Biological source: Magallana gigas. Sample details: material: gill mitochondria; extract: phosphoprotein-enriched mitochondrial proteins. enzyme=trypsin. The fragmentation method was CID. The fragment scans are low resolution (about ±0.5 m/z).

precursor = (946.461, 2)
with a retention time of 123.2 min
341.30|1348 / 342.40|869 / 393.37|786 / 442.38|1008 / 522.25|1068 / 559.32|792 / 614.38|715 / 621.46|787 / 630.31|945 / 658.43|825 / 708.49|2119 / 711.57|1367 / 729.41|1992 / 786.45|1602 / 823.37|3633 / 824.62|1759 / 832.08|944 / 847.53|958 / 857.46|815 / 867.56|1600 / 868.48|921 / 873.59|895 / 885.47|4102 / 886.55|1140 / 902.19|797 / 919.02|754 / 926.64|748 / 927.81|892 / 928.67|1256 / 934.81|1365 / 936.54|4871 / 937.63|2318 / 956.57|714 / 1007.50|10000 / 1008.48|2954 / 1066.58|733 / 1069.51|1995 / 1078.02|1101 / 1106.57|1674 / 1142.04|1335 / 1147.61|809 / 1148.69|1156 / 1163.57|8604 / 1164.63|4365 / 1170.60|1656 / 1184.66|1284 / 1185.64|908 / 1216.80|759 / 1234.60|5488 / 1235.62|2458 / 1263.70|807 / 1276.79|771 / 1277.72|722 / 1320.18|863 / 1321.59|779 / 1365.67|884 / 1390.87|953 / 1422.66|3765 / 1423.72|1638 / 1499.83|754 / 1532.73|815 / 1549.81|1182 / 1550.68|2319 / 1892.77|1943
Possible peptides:
- VVGDVGMAGVAIDSVEDMK [99%]
Mods: none | Matched intensity: 69% | Measured neutral mass: 1890.907 Da
Ions assigned: 393.37 -> y3, 522.25 -> y4, 621.46 -> y5, 708.49 -> y6, 823.37 -> y7, 936.54 -> y8, 1007.50 -> y9, 1106.57 -> y10, 1163.57 -> y11, 1234.60 -> y12, 1365.67 -> y13, 1422.66 -> y14, 847.53 -> y17^2, 658.43 -> b7, 729.41 -> b8, 786.45 -> b9, 885.47 -> b10, 956.57 -> b11, 1069.51 -> b12, 1184.66 -> b13, 1499.83 -> b16, 1216.80 -> y12-H2O, 867.56 -> b10-H2O, 442.38 -> a5, 630.31 -> a7, 857.46 -> a10, 868.48 -> b10-H2O iso1, 886.55 -> b10 iso1, 1008.48 -> y9 iso1, 1164.63 -> y11 iso1, 1185.64 -> b13 iso1, 1235.62 -> y12 iso1, 1423.72 -> y14 iso1